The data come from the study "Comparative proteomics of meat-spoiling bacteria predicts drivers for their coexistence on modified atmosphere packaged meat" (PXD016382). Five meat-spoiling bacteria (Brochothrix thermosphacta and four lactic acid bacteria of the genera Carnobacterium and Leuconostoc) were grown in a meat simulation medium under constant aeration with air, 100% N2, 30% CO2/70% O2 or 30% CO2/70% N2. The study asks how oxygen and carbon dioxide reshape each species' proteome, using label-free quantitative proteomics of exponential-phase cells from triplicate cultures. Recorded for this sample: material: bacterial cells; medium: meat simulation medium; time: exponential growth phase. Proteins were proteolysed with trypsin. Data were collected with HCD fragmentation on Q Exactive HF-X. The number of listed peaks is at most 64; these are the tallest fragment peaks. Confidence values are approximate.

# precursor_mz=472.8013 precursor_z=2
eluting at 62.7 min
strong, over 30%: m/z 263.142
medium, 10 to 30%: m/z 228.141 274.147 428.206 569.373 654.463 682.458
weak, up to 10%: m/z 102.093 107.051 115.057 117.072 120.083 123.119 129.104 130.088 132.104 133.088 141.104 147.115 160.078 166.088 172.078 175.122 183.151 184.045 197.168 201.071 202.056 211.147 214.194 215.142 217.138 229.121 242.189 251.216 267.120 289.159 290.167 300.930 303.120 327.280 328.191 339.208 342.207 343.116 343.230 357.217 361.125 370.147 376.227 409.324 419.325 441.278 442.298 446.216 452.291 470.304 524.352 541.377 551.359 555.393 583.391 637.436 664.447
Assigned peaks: 166.09: y(1), 263.14: y(2), 376.23: y(3), 242.19: b(2), 357.22: b(3), 470.30: b(4), 569.37: b(5), 682.46: b(6), 339.21: b(3)-H2O, 452.29: b(4)-H2O, 551.36: b(5)-H2O, 664.45: b(6)-H2O, 214.19: a(2), 541.38: a(5), 654.46: a(6), 183.15: internal LP-CO, 211.15: internal LP, 229.12: internal ID, 328.19: internal DLV, 342.21: internal IDL, 441.28: internal IDLV, 120.08: immonium F
Best candidate: KIDLVLPF
Assignment confidence: very strong
Modified residues: none | Elemental formula: C47H77N9O11 | Calculated monoisotopic mass: 943.5743 Da | Error: +14.6 ppm | Intensity explained: 58% | Bonds covered: 6 of 7 | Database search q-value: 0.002 | Source protein: D-alanine aminotransferase (dat, A0A7Z8CYZ4) | Organism: Carnobacterium divergens | Cleavage: one end was not made by the enzyme